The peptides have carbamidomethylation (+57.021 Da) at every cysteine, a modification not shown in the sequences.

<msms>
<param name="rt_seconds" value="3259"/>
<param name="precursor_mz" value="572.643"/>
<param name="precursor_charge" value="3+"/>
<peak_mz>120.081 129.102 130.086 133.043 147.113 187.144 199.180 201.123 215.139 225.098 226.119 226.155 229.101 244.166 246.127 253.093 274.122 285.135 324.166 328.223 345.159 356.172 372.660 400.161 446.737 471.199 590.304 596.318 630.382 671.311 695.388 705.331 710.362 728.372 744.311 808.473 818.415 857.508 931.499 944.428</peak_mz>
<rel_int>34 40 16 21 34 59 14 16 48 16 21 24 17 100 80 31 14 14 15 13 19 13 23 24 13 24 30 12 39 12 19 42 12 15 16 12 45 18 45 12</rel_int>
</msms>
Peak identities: y1 +K 147.113, y6 630.382, y9 +GGL 857.508, b2 +SH 225.098, b3 +V 324.166, b7 728.372, y1-H2O 129.102, y1-NH3 130.086, y2-NH3 201.123, b7-H2O 710.362, F immonium 120.081
Proposed peptide: SHVFLSGMGGLGLEIAK (90%)
Mods: none; Calculated monoisotopic mass: 1714.9076 Da; Bond coverage: 6 of 16; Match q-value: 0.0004; Protein's organism: Homo sapiens; Order not fixed by the main ion series: S1-H2, F4-G7, G9-L11, G12-A16

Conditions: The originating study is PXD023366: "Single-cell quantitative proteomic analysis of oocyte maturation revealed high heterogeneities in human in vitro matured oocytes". The specimen is from Homo sapiens. Experimental condition: material: oocyte (single cell); time: germinal vesicle stage; treatment: none (immature). Cleavage enzyme: trypsin. Instrument: Q Exactive HF (fragmentation by HCD).